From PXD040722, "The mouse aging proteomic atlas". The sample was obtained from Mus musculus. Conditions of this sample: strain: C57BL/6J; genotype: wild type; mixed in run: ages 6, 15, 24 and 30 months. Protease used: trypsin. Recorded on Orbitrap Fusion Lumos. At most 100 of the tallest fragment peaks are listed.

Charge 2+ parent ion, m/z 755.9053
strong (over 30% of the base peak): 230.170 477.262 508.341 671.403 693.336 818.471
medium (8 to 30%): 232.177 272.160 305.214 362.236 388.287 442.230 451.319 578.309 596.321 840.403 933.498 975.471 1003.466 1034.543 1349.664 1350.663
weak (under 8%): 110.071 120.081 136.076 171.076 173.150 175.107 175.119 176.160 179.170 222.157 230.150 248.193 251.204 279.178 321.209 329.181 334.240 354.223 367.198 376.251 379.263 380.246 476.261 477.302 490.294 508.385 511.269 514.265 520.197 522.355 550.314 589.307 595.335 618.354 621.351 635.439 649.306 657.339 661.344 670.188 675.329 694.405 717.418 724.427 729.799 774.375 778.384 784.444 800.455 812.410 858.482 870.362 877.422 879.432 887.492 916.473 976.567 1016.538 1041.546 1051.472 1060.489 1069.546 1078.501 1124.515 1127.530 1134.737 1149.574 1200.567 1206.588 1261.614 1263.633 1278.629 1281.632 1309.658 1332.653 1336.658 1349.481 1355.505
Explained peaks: 120.081 [imm. F], 136.076 [imm. Y], 305.214 [whole tag], 334.240 [a1], 362.236 [b1], 451.319 [y1], 477.262 [b2], 508.341 [y2], 550.314 [a3], 578.309 [b3], 671.403 [y3], 675.329 [b4-H2O], 693.336 [b4], 812.410 [a5], 818.471 [y4], 840.403 [b5], 916.473 [y5-NH3], 933.498 [y5], 975.471 [a6], 1003.466 [b6], 1016.538 [y6-H2O], 1034.543 [y6], 1060.489 [b7], 1149.574 [y7]
Ranked matches:
- [+304.2071]-GDTN[+0.9840]FYGK[+304.2071]	99%
Mods: a TMTpro tag on the N-terminus, deamidation on N4 and a TMTpro tag on K8 | Formula: C56[13C]14H105N11[15N]4O21 | Mass error: -0.0 ppm | Intensity explained: 59% | Cleavages seen: 7 of 7 | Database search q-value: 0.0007 | From protein: Methylmalonate-semialdehyde/malonate-semialdehyde dehydrogenase [acylating], mitochondrial (Aldh6a1, Q9EQ20) | Protein positions: 493-500 | Organism: Mus musculus | Residues the ladder does not order: none